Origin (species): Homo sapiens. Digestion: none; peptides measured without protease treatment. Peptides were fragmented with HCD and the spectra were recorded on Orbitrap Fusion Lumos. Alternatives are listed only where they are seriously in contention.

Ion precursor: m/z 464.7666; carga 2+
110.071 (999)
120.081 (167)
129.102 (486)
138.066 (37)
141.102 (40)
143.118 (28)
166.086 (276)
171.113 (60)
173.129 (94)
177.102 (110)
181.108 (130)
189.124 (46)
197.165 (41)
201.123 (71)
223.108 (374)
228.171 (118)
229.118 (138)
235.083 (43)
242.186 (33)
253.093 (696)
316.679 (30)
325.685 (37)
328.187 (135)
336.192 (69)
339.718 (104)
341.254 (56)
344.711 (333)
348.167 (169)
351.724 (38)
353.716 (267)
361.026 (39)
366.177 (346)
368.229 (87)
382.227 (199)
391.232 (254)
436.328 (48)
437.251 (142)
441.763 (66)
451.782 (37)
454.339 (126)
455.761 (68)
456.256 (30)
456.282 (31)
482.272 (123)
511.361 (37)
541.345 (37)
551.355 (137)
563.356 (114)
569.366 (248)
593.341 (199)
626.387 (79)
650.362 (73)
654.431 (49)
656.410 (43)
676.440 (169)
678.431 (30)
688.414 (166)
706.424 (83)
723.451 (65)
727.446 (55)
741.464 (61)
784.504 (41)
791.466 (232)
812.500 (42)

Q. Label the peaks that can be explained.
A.
imm(H): 110.071
b2: 253.093
y2: 223.108
b3: 366.177
b6-H2O++: 344.711
y1: 166.086
b6++: 353.716
y7: 791.466
b7++: 382.227
b5: 593.341
y6: 676.440
b3-H2O: 348.167
imm(F): 120.081
b6-H2O: 688.414
int. DL: 229.118
int. DLV: 328.187
int. LVKL: 454.339
int. VK: 228.171
y5: 563.356
b6: 706.424
int. DL-CO: 201.123
y3: 336.192
prec-H2O++: 455.761
int. LG: 171.113
int. LVK: 341.254
b2-H2O: 235.083
int. KL: 242.186
int. DLVK: 456.282
prec-NH3++: 456.256
a6: 678.431
int. LG-CO: 143.118

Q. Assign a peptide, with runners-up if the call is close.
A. HDLVKLGF (high, 99%)

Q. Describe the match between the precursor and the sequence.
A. The m/z calculates to 464.7662, so the error is +0.9 ppm.

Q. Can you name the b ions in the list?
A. b2, b3, b5, b6 and b7.

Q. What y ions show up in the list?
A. y1, y2, y3, y5, y6 and y7.

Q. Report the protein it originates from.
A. RNA helicase aquarius (AQR, O60306), residues 1047 to 1054.